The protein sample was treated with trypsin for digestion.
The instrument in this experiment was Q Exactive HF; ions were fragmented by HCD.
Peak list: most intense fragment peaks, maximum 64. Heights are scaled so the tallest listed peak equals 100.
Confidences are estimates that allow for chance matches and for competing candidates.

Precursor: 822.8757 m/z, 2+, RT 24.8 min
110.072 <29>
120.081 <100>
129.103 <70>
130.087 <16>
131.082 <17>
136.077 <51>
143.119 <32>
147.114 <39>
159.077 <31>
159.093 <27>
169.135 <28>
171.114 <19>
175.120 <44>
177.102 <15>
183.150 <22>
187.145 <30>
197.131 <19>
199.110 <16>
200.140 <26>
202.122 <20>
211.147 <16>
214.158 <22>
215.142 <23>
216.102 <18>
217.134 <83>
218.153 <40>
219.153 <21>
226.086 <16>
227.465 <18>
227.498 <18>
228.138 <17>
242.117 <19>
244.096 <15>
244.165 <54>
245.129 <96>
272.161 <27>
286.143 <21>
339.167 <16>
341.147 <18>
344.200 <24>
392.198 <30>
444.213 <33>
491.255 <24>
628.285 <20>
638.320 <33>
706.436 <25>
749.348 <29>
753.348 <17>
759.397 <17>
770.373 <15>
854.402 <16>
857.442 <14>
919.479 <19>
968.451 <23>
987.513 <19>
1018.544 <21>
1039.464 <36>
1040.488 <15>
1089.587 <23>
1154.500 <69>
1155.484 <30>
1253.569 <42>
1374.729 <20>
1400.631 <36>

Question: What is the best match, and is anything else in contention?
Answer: {"FPFVDANTDFSADAK": "99%"}

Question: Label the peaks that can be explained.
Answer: y1 = 147.114, y2 = 218.153, y5 = 491.255, y6 = 638.320, y7 = 753.348, y8 = 854.402, y10 = 1039.464, y12 = 1253.569, y13 = 1400.631, y14++ = 749.348, b2 = 245.129, b3 = 392.198, b10 = 1154.500, y1-H2O = 129.103, y1-NH3 = 130.087, y2-H2O = 200.140, a2 = 217.134, int VDA = 286.143, int PFV = 344.200, F immonium = 120.081

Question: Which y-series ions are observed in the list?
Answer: y1, y2, y5, y6, y7, y8, y10, y12, y13 and y14.

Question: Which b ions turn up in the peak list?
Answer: b2, b3 and b10.